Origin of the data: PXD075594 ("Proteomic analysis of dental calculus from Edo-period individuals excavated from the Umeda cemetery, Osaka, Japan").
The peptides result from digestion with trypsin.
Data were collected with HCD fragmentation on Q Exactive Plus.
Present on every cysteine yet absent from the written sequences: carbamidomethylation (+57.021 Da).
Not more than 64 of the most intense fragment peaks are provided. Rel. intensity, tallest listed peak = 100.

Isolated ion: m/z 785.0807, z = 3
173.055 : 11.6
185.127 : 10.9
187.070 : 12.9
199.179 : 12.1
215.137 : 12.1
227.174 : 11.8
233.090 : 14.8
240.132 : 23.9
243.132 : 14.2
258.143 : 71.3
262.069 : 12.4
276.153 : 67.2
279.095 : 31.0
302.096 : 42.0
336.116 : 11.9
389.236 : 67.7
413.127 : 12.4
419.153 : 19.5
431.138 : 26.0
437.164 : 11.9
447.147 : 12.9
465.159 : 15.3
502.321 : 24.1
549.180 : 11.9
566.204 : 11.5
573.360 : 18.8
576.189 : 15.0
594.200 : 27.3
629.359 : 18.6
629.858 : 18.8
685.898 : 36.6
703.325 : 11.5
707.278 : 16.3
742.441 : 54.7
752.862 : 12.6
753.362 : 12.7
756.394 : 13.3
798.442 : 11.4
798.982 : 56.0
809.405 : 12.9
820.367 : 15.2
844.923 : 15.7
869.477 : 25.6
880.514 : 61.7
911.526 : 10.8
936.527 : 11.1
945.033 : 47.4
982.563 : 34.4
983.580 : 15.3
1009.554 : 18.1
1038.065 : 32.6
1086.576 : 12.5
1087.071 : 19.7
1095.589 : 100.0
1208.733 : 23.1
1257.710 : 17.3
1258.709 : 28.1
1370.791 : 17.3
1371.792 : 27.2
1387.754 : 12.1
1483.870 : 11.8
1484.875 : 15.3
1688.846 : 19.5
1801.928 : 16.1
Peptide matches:
- YDGEEYLLLNSRDVLAIIEK, confident, 99%
Modified residues: none
Elemental formula: C106H169N25O35
Calculated mass: 2352.2213 Da
Precursor neutral mass: 2352.220 Da
Ions assigned:
173.055 internal-DG
185.127 internal-LA
187.070 internal-GE
199.179 internal-LL-CO
215.137 internal-IE-CO
227.174 internal-LL
243.132 internal-IE
258.143 y(2)-H2O
276.153 y(2)
279.095 b(2)
302.096 internal-DGE
336.116 b(3)
389.236 y(3)
431.138 internal-DGEE
437.164 a(4)
447.147 b(4)-H2O
465.159 b(4)
502.321 y(4)
566.204 a(5)
573.360 y(5)
576.189 b(5)-H2O
594.200 b(5)
629.359 y(11) 2+
629.858 y(11) 2+ iso1
685.898 y(12) 2+
742.441 y(13) 2+
798.982 y(14) 2+
880.514 y(15) 2+
936.527 y(16)-NH3 2+
945.033 y(16) 2+
1009.554 y(17) 2+
1038.065 y(18) 2+
1086.576 y(19)-H2O 2+
1087.071 y(19)-NH3 2+
1257.710 y(11)
1370.791 y(12)
1371.792 y(12) iso1
1483.870 y(13)
1484.875 y(13) iso1